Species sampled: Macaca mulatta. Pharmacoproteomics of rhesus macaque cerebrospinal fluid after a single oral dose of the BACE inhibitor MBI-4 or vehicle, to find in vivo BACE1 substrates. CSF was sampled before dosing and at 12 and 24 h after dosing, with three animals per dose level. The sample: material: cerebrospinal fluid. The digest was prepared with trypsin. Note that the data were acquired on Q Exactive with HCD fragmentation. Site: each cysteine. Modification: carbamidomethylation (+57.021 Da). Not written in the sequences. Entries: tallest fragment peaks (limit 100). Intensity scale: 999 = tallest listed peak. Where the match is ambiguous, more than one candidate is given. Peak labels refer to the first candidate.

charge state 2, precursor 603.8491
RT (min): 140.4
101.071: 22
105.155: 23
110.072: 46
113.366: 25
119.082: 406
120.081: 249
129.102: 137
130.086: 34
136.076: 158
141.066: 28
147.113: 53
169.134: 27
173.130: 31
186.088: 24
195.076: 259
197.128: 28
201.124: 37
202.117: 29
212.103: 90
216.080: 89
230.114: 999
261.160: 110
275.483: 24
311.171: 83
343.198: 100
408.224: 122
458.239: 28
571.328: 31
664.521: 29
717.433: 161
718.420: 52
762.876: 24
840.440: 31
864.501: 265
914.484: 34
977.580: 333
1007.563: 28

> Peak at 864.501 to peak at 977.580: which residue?
The difference is 113.079, which corresponds to leucine or isoleucine (L/I), residue mass 113.084.

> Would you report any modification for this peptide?
The answer is no.

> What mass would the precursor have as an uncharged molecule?
Neutral mass = 2 × (m/z − 1.00728) = 1205.684 Da.

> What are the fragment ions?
{"y1 +K": 147.113, "y3 +NF": 408.224, "y6 +LPV": 717.433, "y7 +F": 864.501, "y8 +I": 977.580, "b2 +TQ": 230.114, "b3 +I": 343.198, "y1-H2O": 129.102, "y1-NH3": 130.086, "b2-H2O": 212.103, "a2": 202.117, "int(PV-CO)": 169.134, "int(PV)": 197.128, "int(IF)": 261.160, "int(PVN)": 311.171, "int(PVNF)": 458.239, "imm. Q": 101.071, "imm. F": 120.081}

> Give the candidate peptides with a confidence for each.
TQIFLPVNFK, very strong

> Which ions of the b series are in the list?
b2 and b3.

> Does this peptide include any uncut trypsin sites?
It has none.

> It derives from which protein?
NAD(P)(+)--arginine ADP-ribosyltransferase (ART3, A0A5F8AMS9), residues 82 to 91 (not unique: other genes encoding it, 1).

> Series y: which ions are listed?
y1, y3, y6, y7 and y8.